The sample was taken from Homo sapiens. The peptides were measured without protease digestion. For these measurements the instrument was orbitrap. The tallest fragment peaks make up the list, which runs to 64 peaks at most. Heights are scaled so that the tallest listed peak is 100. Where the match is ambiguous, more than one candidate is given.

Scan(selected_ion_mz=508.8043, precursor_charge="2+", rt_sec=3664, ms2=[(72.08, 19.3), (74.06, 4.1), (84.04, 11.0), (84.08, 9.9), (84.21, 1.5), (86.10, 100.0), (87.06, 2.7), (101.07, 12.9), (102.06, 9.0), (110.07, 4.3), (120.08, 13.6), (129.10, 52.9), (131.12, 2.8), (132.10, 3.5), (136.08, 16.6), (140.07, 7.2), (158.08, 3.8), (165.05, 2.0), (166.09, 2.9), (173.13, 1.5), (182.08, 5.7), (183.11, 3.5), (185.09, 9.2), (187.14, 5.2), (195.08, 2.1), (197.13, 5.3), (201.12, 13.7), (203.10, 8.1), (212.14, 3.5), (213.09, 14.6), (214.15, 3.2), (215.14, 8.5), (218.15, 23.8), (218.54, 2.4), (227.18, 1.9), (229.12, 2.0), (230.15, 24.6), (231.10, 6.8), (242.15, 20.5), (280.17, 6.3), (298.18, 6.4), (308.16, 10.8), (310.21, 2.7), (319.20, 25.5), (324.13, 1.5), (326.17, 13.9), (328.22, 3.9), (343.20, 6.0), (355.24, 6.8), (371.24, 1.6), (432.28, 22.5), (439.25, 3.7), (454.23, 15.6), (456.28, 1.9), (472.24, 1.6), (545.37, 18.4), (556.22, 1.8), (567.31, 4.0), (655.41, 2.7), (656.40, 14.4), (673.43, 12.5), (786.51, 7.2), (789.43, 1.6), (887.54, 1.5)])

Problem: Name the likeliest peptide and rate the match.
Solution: ETIQIITKA 99%

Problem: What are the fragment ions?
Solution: imm(L/I) 86.10, y3 319.20, TK internal 230.15, y2 218.15, y4 432.28, IQ internal 242.15, y5 545.37, b4-H2O 454.23, b2-H2O 213.09, y6-NH3 656.40, b3-H2O 326.17, y2-NH3 201.12, imm(Q) 101.07, y6 673.43, imm(E-H2O) 84.04, imm(K-NH3) 84.08, a1 102.06, TI internal 215.14, a2 203.10, y7 786.51, IQI internal 355.24, b2 231.10, TIQ internal 343.20, TI-H2O internal 197.13, TI-CO internal 187.14, imm(T) 74.06, b5-H2O 567.31, TK-H2O internal 212.14, IQ-CO internal 214.15, y6-H2O 655.41, II internal 227.18, TIQI internal 456.28, b4 472.24

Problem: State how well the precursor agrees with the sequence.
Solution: Theoretical m/z = 508.8030, thus error = +2.6 ppm.

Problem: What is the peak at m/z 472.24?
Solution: Peak m/z 472.24 -> b4: the first 4 residues (ETIQ), charge 1+.